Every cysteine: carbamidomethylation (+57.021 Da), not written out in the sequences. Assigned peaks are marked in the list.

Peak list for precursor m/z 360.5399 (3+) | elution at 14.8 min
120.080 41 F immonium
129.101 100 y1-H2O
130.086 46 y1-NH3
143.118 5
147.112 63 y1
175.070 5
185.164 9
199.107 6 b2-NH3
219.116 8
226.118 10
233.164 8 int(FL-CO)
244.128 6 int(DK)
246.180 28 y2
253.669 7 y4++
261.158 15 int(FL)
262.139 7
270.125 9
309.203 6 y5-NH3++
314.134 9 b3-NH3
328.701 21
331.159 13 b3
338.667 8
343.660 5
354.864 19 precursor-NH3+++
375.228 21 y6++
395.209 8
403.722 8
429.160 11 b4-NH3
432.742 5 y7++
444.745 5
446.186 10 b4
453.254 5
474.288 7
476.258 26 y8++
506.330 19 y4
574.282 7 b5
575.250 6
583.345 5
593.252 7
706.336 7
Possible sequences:
#1 KSDDKFLVK | near certain
Modifications: none
Molecular formula: C49H82N12O15
Mass error: -4.1 ppm
Explained intensity: 76%
Backbone bonds with an ion: 7 of 8
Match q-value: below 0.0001
Precursor neutral mass: 1078.598 Da

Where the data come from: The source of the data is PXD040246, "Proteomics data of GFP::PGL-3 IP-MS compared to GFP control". The sample material stems from Caenorhabditis elegans. Experimental condition: material: embryos; treatment: heat stress (26 °C); extract: GFP-Trap immunoprecipitation. Enzyme: trypsin. Acquired on Orbitrap Exploris 480 with HCD.